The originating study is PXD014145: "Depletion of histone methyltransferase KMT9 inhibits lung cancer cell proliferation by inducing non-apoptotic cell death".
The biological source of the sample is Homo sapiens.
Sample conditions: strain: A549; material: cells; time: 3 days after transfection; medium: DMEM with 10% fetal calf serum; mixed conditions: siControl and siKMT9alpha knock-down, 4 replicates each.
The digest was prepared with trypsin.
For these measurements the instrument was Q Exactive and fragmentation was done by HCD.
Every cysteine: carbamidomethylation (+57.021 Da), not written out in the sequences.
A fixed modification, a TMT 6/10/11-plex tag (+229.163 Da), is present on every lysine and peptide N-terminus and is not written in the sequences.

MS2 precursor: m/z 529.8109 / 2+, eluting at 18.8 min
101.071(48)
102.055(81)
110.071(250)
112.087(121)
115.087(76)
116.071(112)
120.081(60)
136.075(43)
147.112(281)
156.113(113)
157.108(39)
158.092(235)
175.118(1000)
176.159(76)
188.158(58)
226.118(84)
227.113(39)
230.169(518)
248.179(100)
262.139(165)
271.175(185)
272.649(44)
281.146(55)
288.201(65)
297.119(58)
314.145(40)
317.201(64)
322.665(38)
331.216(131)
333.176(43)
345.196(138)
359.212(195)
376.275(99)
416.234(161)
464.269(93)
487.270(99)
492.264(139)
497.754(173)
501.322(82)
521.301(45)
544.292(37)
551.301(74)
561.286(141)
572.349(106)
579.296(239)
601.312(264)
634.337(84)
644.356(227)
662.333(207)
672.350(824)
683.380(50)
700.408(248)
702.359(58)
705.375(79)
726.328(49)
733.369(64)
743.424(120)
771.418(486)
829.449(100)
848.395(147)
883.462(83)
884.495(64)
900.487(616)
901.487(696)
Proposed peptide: EQGGAVLR (99%)
Elemental formula: C42[13C]4H80N13[15N]O14
Calculated monoisotopic mass: 1057.6083 Da
Share of listed intensity explained: 50%
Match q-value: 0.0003
Protein match: Peregrin (BRPF1, P55201)
Location: 723-730
Species: Homo sapiens
Observed mass: 1057.607 Da
Fragment assignments: immonium Q = 101.071 | immonium E = 102.055 | immonium R-NH3 = 112.087 | y1-H2O+ = 157.108 | y1-NH3+ = 158.092 | y1+ = 175.118 | cleaved tag = 230.169 | y2-NH3+ = 271.175 | y2+ = 288.201 | int QGGA = 314.145 | a1+ = 331.216 | b1+ = 359.212 | b2+ = 487.270 | prec-NH3++ = 521.301 | b3+ = 544.292 | y6+ = 572.349 | b4+ = 601.312 | a5+ = 644.356 | b5+ = 672.350 | y7-NH3+ = 683.380 | y7+ = 700.408 | a6+ = 743.424 | b6+ = 771.418 | b7+ = 884.495